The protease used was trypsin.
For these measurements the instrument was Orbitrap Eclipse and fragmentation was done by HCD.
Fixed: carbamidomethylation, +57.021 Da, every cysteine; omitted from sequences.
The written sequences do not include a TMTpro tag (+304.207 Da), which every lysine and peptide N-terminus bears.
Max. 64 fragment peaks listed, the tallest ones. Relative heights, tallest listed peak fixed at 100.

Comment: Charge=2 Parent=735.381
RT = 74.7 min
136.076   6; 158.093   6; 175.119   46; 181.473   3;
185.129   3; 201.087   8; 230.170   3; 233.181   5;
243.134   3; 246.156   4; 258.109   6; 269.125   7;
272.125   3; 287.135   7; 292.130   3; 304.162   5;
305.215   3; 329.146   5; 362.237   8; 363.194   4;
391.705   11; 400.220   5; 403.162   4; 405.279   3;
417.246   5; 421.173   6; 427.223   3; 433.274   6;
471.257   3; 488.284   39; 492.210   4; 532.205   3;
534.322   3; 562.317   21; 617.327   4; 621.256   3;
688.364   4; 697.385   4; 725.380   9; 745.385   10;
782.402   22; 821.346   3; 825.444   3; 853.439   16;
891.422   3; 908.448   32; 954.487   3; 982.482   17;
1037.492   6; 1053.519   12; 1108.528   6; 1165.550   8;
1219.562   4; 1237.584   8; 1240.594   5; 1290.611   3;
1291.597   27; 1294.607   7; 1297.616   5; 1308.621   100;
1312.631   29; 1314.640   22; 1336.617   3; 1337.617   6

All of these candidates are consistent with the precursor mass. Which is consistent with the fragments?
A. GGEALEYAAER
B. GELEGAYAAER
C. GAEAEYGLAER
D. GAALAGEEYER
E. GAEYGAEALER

Option E, GAEYGAEALER. How many b and y ions does each candidate match? 4 for A, 4 for B, 10 for C, 6 for D and 18 for E.

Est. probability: 99%
Ion assignments: 175.119 (y1 +R), 304.162 (y2 +E), 417.246 (y3 +L), 488.284 (y4 +A), 617.327 (y5 +E), 688.364 (y6 +A), 745.385 (y7 +G), 908.448 (y8 +Y), 1037.492 (y9 +E), 1108.528 (y10 +A), 362.237 (b1 +G), 433.274 (b2 +A), 562.317 (b3 +E), 725.380 (b4 +Y), 782.402 (b5 +G), 853.439 (b6 +A), 982.482 (b7 +E), 1053.519 (b8 +A), 158.093 (y1-NH3), 287.135 (y2-NH3), 400.220 (y3-NH3), 471.257 (y4-NH3), 891.422 (y8-NH3), 405.279 (a2), 534.322 (a3), 697.385 (a4), 825.444 (a6), 954.487 (a7), 185.129 (internal-AL), 201.087 (internal-AE), 243.134 (internal-LE), 258.109 (internal-GAE), 272.125 (internal-AEA), 292.130 (internal-YGA), 329.146 (internal-GAEA), 421.173 (internal-AEYG), 136.076 (imm Y), 305.215 (cleaved tag)